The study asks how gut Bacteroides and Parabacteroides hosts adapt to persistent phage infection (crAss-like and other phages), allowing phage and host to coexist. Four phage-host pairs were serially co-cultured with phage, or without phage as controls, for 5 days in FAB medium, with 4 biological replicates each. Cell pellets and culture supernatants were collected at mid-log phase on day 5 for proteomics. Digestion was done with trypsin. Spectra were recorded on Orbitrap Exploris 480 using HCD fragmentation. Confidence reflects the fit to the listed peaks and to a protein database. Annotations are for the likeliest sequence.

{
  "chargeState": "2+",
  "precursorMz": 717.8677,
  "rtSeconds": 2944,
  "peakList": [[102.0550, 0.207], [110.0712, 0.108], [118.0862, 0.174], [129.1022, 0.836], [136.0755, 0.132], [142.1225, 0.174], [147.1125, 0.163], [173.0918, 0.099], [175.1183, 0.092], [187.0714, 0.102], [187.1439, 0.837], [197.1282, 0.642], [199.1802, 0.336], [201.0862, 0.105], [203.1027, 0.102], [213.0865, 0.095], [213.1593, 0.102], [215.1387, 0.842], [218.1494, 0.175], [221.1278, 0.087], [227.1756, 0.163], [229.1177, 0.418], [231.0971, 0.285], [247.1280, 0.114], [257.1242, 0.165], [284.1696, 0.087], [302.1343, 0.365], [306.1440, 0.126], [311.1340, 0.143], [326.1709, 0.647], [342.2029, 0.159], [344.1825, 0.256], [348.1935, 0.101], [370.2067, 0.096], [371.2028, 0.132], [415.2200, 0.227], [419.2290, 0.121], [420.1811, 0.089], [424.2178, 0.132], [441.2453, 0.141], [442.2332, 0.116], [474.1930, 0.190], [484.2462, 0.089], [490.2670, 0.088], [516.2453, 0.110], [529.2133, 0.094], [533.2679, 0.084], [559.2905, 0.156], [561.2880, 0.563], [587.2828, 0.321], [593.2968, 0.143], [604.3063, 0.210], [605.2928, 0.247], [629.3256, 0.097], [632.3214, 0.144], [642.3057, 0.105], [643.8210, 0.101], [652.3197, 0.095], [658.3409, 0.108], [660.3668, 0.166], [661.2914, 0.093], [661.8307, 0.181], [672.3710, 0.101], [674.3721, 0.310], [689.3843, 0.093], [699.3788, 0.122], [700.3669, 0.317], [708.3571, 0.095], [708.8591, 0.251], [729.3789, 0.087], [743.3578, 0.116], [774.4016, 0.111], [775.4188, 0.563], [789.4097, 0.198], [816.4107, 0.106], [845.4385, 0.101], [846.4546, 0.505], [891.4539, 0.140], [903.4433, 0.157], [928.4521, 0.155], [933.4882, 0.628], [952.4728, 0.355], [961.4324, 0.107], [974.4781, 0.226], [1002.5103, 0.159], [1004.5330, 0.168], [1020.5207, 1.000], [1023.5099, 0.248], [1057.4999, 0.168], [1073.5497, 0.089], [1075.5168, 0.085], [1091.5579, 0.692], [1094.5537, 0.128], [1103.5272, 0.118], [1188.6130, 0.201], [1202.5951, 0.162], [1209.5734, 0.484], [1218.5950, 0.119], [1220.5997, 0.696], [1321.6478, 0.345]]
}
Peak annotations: 118.0862 [y1]; 247.1280 [y2]; 561.2880 [y5]; 674.3721 [y6]; 775.4188 [y7]; 846.4546 [y8]; 933.4882 [y9]; 1020.5207 [y10]; 1091.5579 [y11]; 1220.5997 [y12]; 1321.6478 [y13]; 215.1387 [b2]; 344.1825 [b3]; 415.2200 [b4]; 1188.6130 [b12]; 229.1177 [y2-H2O]; 1002.5103 [y10-H2O]; 1073.5497 [y11-H2O]; 1202.5951 [y12-H2O]; 652.3197 [y13-H2O^2]; 197.1282 [b2-H2O]; 326.1709 [b3-H2O]; 642.3057 [b7-H2O]; 743.3578 [b8-H2O]; 187.1439 [a2]; 708.8591 [prec-H2O^2]; 173.0918 [internal AT]; 187.0714 [internal GE]; 201.0862 [internal EA]; 203.1027 [internal TE-CO]; 213.0865 [internal TE-H2O]; 231.0971 [internal TE]; 302.1343 [internal TEA]; 102.0550 [immonium E]
ID: ITEASSATLKGEEV (0.99)
PTMs: none | Precursor mass error: -2.9 ppm | Explained intensity: 53% | Bonds covered: 11 of 13 | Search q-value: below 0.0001 | Protein match: tRNA-2-methylthio-N(6)-dimethylallyladenosine synthase (miaB, A0A414L0F7) | Order not shown by the fragments: K10-E12
Probably co-isolated: ILDAAYEAAKGDAK/2 at m/z 718.38, with 147.1125 [y1]; 218.1494 [y2]; 227.1756 [b2]; 342.2029 [b3]; 660.3668 [y7]; 789.4097 [y8]; 952.4728 [y9]; 1023.5099 [y10]; 1094.5537 [y11]; 1209.5734 [y12]; 1218.5950 [b12]